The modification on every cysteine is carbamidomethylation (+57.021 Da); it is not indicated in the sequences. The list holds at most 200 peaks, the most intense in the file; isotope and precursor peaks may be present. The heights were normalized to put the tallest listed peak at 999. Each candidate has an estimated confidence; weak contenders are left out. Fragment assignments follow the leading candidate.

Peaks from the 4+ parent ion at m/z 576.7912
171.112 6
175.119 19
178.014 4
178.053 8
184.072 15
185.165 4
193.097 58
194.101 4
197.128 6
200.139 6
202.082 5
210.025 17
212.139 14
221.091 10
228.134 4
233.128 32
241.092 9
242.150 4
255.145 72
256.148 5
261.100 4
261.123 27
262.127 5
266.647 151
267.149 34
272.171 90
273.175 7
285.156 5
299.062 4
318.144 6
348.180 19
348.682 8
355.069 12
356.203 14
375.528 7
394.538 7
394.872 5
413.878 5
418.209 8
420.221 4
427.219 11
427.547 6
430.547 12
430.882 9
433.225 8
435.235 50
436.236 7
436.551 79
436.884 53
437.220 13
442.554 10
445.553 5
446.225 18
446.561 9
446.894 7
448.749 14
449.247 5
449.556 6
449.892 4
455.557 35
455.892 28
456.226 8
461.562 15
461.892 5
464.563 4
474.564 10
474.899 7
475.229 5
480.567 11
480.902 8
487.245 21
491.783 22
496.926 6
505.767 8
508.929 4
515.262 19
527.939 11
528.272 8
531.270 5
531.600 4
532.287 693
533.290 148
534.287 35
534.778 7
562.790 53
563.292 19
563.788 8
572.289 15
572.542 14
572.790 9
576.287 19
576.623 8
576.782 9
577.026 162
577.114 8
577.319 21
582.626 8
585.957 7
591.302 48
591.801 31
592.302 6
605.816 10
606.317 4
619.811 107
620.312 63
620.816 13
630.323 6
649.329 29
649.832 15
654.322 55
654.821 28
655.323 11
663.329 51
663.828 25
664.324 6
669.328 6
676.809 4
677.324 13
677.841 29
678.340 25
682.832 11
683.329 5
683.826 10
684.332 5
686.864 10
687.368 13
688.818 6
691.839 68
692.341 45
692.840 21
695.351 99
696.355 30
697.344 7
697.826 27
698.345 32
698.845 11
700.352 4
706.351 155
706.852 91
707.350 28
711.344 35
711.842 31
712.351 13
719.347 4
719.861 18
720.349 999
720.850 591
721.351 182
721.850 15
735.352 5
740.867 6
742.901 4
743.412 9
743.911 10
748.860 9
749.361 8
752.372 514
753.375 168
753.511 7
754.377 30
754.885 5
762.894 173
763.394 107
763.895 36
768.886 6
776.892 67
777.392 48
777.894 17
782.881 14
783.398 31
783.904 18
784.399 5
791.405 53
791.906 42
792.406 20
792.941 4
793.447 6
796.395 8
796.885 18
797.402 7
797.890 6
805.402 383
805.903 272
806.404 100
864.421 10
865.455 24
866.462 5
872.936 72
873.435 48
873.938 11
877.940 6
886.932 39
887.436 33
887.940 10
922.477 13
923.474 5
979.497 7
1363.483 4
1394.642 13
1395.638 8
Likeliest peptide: no confident match
Neutral mass: 2303.136 Da

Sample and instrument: Species listed for the study: Homo sapiens and Mus musculus. enzyme=trypsin. Spectrometer: Q Exactive.